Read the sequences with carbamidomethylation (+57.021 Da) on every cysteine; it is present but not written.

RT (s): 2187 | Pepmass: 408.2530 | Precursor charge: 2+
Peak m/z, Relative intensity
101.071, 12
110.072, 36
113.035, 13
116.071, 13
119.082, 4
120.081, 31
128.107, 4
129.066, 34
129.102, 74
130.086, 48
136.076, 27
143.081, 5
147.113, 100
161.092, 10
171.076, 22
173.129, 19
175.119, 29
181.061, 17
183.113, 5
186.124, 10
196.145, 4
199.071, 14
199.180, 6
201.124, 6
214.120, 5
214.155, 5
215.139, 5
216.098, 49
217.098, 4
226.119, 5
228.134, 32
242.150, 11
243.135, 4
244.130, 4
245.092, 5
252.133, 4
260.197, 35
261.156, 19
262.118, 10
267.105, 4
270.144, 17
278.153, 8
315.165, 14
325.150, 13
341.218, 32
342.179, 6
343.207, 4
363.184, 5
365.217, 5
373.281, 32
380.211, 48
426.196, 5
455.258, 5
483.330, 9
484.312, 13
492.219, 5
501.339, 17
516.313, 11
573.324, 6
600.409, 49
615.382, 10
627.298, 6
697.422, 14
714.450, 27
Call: TNVQLLK
Confidence: very strong
Molecular formula: C36H66N10O11; Precursor neutral mass: 814.491 Da
Peak identities: Q immonium 101.07; y1-H2O 129.10; y1-NH3 130.09; y1 147.11; b2-NH3 199.07; b2 216.10; y2 260.20; b3 315.17; internal VQL 341.22; internal NVQ 342.18; y3 373.28; b4-NH3 426.20; internal NVQL 455.26; y4-H2O 483.33; y4-NH3 484.31; y4 501.34; y5 600.41; y6-NH3 697.42; y6 714.45

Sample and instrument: Sample from Homo sapiens. Recorded for this sample: material: tumor tissue; clinical group: adamantinomatous craniopharyngioma. The proteins had been digested by trypsin. Instrument: Q Exactive Plus; fragmentation: HCD.